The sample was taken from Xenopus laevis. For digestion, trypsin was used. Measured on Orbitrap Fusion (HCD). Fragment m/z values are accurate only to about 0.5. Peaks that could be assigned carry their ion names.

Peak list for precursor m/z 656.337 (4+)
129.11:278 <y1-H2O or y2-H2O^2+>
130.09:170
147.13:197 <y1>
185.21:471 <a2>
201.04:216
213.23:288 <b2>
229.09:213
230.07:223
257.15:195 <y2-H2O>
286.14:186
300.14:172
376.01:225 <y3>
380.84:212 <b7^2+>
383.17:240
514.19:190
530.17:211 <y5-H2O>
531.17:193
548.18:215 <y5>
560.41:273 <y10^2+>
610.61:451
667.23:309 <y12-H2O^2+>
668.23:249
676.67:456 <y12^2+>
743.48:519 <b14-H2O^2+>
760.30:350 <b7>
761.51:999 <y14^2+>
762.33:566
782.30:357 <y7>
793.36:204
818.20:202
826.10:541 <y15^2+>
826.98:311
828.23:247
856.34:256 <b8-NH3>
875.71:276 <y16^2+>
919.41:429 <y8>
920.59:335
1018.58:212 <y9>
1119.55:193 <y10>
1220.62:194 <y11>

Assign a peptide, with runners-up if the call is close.
VINDNFGIVEGLMTTVHAYTATQK, very high

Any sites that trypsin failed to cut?
No missed sites.

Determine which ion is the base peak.
What appears at m/z 761.51 is y14^2+, namely the last 14 residues (GLMTTVHAYTATQK), charge 2+.